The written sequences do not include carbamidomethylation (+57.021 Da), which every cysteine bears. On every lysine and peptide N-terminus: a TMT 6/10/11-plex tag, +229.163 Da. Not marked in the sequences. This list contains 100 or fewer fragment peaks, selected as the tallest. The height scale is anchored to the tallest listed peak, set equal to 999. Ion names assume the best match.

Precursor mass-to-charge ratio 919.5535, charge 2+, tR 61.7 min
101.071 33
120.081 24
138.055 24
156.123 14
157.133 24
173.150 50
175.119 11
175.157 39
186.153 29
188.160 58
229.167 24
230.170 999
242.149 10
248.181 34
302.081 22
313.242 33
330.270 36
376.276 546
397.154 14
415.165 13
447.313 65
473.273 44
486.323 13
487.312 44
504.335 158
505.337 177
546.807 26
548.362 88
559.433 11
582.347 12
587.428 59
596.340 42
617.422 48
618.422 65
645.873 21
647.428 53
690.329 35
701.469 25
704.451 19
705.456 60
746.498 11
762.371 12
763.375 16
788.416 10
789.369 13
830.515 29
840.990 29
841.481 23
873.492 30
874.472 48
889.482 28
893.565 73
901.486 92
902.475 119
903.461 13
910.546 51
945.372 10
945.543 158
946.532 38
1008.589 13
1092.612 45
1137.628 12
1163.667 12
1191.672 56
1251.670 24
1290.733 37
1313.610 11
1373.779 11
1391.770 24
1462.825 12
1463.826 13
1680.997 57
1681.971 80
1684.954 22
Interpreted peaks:
376.276 y1
447.313 y2
548.362 y3
647.428 y4
746.498 y5
893.565 y6
1008.589 y7
1137.628 y8
1251.670 y9
587.428 b1
701.469 b2
830.515 b3
945.543 b4
1092.612 b5
546.807 b5++
1191.672 b6
596.340 b6++
1290.733 b7
645.873 b7++
1391.770 b8
1462.825 b9
1373.779 b8-H2O
559.433 a1
910.546 precursor-H2O++
120.081 immonium F
230.170 whole tag
1463.826 b9 iso1
Assignment: KNEDFVVTAK, probability 99%
PTMs: only the fixed ones | Molecular formula: C75[13C]12H143N16[15N]3O23 | Mass error: +0.4 ppm | Matched intensity: 58% | Cleavages seen: 9 of 9 | Source protein: Complement C3 (C3, A0ABI8ASK7) | Residues: 1404-1413 | Species: Felis catus | Observed mass: 1837.092 Da

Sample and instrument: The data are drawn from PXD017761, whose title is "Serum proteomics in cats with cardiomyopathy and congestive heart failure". Taxonomy: Felis catus. Sample conditions: material: serum. Enzyme: trypsin. Data acquired on Q Exactive.